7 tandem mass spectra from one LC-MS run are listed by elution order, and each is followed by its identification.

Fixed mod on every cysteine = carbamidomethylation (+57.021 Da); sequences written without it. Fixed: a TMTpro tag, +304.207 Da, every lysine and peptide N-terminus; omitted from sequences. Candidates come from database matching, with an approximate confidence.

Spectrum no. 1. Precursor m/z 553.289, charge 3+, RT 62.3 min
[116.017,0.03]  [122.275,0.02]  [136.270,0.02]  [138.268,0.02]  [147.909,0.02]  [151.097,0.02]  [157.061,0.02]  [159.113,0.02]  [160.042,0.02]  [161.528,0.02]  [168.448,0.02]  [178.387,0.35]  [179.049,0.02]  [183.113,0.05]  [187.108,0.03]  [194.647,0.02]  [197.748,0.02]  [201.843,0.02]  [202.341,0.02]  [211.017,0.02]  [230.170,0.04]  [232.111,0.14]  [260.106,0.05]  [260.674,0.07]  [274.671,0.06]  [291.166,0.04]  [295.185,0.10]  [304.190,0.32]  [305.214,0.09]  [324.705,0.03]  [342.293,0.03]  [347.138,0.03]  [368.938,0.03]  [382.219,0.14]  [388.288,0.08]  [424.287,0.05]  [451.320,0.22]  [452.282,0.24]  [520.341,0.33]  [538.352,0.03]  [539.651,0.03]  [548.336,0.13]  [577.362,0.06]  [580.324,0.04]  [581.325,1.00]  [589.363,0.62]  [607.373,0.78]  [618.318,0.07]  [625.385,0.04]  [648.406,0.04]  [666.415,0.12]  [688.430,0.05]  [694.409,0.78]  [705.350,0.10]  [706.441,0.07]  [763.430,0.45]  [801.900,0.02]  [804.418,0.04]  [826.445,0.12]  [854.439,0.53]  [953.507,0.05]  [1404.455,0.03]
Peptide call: FEICVSS(+79.97)K
Est. probability: 99%
Fragment assignments: {"internal VS-CO": 159.113, "internal VS": 187.108, "internal CV-CO": 232.111, "internal CV": 260.106, "y(2)-H3PO4++": 260.674, "y(3)-H3PO4++": 304.190, "cleaved tag": 305.214, "internal CVS": 347.138, "a(1)": 424.287, "y(1)": 451.320, "b(1)": 452.282, "y(2)-H3PO4": 520.341, "b(2)": 581.325, "y(3)-H3PO4": 607.373, "y(2)": 618.318, "a(3)": 666.415, "b(3)": 694.409, "y(3)": 705.350, "y(4)-H3PO4": 706.441, "y(4)": 804.418, "a(4)": 826.445, "b(4)": 854.439, "b(5)": 953.507}

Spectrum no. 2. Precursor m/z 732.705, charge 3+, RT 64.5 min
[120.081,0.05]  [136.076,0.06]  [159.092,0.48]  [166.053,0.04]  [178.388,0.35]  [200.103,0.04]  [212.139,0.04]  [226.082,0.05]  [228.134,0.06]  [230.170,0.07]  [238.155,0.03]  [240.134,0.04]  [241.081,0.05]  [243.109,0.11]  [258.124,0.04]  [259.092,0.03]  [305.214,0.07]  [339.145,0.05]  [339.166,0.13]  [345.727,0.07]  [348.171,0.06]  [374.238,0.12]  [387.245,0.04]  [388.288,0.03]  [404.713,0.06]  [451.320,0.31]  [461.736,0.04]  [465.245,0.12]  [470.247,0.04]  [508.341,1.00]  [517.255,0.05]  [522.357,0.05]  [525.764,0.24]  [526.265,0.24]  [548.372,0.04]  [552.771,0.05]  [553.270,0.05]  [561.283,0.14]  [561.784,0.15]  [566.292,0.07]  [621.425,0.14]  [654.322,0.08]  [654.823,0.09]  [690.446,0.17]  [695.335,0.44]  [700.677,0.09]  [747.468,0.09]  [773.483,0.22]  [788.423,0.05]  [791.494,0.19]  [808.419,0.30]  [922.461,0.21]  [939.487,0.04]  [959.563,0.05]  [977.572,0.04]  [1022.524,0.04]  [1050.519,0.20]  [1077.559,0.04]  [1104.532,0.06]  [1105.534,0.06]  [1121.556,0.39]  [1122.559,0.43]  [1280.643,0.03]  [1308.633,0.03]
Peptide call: CTELNQAWTS(+79.97)LGK
Est. probability: 99%
Fragment assignments: {"imm. W": 159.092, "internal QA": 200.103, "internal LN": 228.134, "internal NQ": 243.109, "internal AW": 258.124, "cleaved tag": 305.214, "y(4)-H3PO4++": 345.727, "y(1)": 451.320, "b(1)": 465.245, "y(2)": 508.341, "b(2)": 566.292, "y(3)": 621.425, "y(4)-H3PO4": 690.446, "b(3)": 695.335, "y(4)": 788.423, "y(5)-H3PO4": 791.494, "b(4)": 808.419, "b(5)": 922.461, "y(6)-H3PO4": 977.572, "a(6)": 1022.524, "b(6)": 1050.519, "b(7)-NH3": 1104.532, "b(7)-NH3 M+1": 1105.534, "b(7)": 1121.556, "b(7) M+1": 1122.559}

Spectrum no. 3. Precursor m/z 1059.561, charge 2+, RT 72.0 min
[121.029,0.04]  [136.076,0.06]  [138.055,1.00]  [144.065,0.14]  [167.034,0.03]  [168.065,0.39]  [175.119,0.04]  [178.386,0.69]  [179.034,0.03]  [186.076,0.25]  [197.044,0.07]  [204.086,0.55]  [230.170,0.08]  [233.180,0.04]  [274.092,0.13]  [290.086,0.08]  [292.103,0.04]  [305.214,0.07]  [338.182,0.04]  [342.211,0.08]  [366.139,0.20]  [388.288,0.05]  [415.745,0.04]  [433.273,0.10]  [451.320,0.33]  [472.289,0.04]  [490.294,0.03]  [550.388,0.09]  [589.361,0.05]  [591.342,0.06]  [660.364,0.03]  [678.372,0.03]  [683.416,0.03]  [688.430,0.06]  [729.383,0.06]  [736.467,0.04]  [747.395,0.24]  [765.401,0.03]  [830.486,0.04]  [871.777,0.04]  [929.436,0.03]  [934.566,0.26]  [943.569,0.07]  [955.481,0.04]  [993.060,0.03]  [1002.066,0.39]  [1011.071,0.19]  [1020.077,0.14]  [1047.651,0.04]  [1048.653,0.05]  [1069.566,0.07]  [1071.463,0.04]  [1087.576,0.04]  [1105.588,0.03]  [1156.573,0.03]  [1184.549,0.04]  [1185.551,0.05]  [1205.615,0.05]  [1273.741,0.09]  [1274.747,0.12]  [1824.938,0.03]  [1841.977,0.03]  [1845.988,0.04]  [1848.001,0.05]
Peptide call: QGTSS(+79.97)PELPTWVK
Est. probability: 95%
Fragment assignments: {"cleaved tag": 305.214, "b(1)": 433.273, "y(1)": 451.320, "b(2)": 490.294, "y(2)": 550.388, "b(3)": 591.342, "b(4)-H2O": 660.364, "b(4)": 678.372, "y(3)": 736.467, "b(5)-H3PO4": 747.395, "y(5)": 934.566, "y(6)": 1047.651, "y(6) M+1": 1048.653, "b(7)": 1071.463, "b(8)": 1184.549, "b(8) M+1": 1185.551, "y(8)": 1273.741, "y(8) M+1": 1274.747}

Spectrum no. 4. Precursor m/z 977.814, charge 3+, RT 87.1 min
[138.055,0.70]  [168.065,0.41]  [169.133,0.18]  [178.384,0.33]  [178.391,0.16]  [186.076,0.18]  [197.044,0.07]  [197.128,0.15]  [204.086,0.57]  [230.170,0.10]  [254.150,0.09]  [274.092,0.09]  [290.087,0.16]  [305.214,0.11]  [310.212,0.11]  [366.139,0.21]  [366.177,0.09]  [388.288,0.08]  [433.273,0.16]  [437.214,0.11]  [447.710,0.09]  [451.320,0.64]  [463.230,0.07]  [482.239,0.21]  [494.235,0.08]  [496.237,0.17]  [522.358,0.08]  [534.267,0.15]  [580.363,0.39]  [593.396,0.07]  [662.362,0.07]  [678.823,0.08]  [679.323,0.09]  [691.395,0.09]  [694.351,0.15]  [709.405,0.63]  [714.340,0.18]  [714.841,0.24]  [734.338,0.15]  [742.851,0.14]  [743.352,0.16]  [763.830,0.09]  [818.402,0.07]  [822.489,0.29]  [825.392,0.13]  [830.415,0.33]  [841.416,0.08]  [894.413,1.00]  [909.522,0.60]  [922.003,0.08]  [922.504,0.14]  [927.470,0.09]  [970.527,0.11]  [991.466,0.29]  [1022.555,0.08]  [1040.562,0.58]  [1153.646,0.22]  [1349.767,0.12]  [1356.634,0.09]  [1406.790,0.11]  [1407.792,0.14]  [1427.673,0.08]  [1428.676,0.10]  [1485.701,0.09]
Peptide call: QM(+15.99)NMS(+79.97)PPPGNAGPVIMSLEEK
Est. probability: 95%
Fragment assignments: {"internal PV-CO": 169.133, "internal PV": 197.128, "internal GPV": 254.150, "cleaved tag": 305.214, "internal PVI": 310.212, "internal PPGN": 366.177, "b(1)": 433.273, "internal PPGNA": 437.214, "y(1)": 451.320, "internal PPPGN": 463.230, "internal PPGNAG": 494.235, "internal PPPGNA": 534.267, "y(2)": 580.363, "y(3)-H2O": 691.395, "b(3)": 694.351, "y(3)": 709.405, "y(4)": 822.489, "b(4)": 825.392, "b(5)-H3PO4": 894.413, "y(5)": 909.522, "y(15)++": 922.003, "y(15)++ M+1": 922.504, "y(16)++": 970.527, "b(6)-H3PO4": 991.466, "y(6)-H2O": 1022.555, "y(6)": 1040.562, "y(7)": 1153.646, "y(9)": 1349.767, "b(10)-H3PO4": 1356.634, "y(10)": 1406.790, "y(10) M+1": 1407.792, "b(11)-H3PO4": 1427.673, "b(11)-H3PO4 M+1": 1428.676}

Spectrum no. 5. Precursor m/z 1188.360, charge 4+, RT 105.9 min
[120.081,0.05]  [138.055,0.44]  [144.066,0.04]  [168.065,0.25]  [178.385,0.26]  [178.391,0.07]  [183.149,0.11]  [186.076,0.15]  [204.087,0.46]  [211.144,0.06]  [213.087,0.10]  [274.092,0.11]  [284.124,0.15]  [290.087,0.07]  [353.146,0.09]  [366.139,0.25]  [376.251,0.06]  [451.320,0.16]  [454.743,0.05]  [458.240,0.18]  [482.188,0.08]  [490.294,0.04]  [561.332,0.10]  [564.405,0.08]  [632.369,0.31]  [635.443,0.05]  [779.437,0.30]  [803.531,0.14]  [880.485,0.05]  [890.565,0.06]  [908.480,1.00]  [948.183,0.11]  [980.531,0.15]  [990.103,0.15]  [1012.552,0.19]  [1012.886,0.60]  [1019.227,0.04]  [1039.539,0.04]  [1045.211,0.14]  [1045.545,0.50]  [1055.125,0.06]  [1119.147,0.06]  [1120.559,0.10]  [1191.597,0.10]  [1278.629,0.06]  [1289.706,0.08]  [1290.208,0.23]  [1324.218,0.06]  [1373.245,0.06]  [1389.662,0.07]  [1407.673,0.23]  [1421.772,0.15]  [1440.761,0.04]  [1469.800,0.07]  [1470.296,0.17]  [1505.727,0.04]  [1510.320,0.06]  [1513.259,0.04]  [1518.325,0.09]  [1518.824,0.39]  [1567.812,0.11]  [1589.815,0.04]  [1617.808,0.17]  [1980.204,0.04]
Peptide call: ANAAFEPDASEPLPPPPS(+79.97)PEDEEPPRPIVLSTQSPAALK
Est. probability: 98%
Fragment assignments: {"imm. F": 120.081, "internal PL-CO": 183.149, "internal PL": 211.144, "internal PD": 213.087, "internal PDA": 284.124, "b(1)": 376.251, "y(1)": 451.320, "b(2)": 490.294, "b(3)": 561.332, "y(2)": 564.405, "b(4)": 632.369, "y(3)": 635.443, "b(5)": 779.437, "y(5)": 803.531, "a(6)": 880.485, "y(6)": 890.565, "b(6)": 908.480, "y(16)++": 990.103, "y(26)+++": 1045.211, "y(26)+++ M+1": 1045.545, "y(18)++": 1119.147, "b(8)": 1120.559, "b(9)": 1191.597, "b(10)": 1278.629, "y(21)++": 1289.706, "y(21)++ M+1": 1290.208, "y(22)-H3PO4++": 1324.218, "b(11)-H2O": 1389.662, "b(11)": 1407.673, "y(25)-H3PO4++": 1469.800, "y(25)-H3PO4++ M+1": 1470.296, "y(26)-H3PO4++": 1518.325, "a(13)": 1589.815, "b(13)": 1617.808}

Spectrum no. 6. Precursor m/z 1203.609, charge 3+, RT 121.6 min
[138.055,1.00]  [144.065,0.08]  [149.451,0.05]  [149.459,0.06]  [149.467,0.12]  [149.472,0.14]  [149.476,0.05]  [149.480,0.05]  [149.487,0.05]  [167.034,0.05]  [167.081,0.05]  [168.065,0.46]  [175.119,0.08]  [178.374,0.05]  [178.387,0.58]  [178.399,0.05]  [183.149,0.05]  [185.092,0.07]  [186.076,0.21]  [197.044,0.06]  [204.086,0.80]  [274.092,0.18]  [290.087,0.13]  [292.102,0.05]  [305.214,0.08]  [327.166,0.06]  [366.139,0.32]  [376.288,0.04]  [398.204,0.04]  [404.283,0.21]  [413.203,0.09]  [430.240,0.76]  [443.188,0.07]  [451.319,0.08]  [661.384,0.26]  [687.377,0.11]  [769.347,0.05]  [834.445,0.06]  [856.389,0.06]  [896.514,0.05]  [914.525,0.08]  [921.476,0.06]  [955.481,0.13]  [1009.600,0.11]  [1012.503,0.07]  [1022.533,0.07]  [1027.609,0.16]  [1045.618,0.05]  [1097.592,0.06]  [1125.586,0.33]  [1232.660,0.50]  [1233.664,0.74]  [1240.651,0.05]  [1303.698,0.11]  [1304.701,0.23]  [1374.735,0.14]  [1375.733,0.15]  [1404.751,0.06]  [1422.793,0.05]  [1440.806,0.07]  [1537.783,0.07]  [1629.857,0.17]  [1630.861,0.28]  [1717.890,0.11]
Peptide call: VSTS(+79.97)PVGLPSIDPSGNSPSAAAPLTSFSGIPGTR
Est. probability: 85%
Next best: VS(+79.97)TSPVGLPSIDPSGNSPSAAAPLTSFSGIPGTR 10%; VST(+79.97)SPVGLPSIDPSGNSPSAAAPLTSFSGIPGTR 5%
Positional isomers that this scan does not fully resolve.
Fragment assignments (top candidate): {"internal PS-H2O": 167.081, "y(1)": 175.119, "internal PS": 185.092, "cleaved tag": 305.214, "internal PSAA": 327.166, "a(1)": 376.288, "internal PSAAA": 398.204, "b(1)": 404.283, "internal PSID": 413.203, "y(4)": 430.240, "internal PSGNS": 443.188, "b(4)-H3PO4": 661.384, "y(7)": 687.377, "y(8)": 834.445, "b(7)-H3PO4": 914.525, "y(9)": 921.476, "b(6)": 955.481, "b(7)": 1012.503, "y(10)": 1022.533, "b(8)-H3PO4": 1027.609, "a(8)": 1097.592, "b(8)": 1125.586, "y(12)": 1232.660, "y(12) M+1": 1233.664, "y(13)": 1303.698, "y(14)": 1374.735, "y(14) M+1": 1375.733, "b(11)-H2O": 1404.751, "b(12)": 1537.783, "y(17)": 1629.857, "y(17) M+1": 1630.861}

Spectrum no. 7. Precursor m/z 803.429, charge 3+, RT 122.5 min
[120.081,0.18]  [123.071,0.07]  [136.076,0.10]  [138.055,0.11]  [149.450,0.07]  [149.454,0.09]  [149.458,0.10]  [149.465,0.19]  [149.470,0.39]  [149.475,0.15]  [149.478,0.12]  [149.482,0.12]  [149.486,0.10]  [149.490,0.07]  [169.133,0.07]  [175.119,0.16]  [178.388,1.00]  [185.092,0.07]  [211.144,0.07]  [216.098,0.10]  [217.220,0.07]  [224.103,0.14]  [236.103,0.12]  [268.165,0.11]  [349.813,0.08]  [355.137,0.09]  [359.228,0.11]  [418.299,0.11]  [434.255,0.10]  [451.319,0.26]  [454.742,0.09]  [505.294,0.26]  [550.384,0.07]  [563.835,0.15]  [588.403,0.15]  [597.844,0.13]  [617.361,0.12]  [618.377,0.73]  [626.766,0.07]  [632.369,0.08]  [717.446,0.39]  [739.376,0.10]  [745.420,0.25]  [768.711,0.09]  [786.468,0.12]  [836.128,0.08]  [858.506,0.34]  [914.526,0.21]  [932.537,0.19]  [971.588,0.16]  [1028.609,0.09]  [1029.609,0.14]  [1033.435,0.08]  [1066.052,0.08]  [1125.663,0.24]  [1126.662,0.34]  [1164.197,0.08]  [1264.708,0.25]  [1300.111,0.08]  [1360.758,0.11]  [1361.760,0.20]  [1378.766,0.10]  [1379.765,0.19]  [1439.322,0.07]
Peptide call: EALVSQPSS(+79.97)PGLLQSLLER
Est. probability: 90%
Next best: EALVSQPS(+79.97)SPGLLQSLLER 5%
Positional isomers that this scan does not fully resolve.
Fragment assignments (top candidate): {"y(1)": 175.119, "internal PGL": 268.165, "b(1)": 434.255, "b(2)": 505.294, "y(11)-H3PO4++": 597.844, "y(5)": 617.361, "b(3)": 618.377, "b(4)": 717.446, "y(6)": 745.420, "b(5)-H2O": 786.468, "y(7)": 858.506, "b(6)-H2O": 914.526, "b(6)": 932.537, "y(8)": 971.588, "y(9)": 1028.609, "y(10)": 1125.663, "y(13)-H3PO4": 1378.766}

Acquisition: Organism: Mus musculus. Sample details: strain: Collaborative Cross strains (mixed in multiplex); material: kidney; treatment: fasted 6 hours; extract: Fe-NTA phosphopeptide enrichment; multiplexed samples: male and female mice of 58 Collaborative Cross strains plus pooled reference. The peptides come from proteins digested with trypsin. Method used for fragmentation: HCD.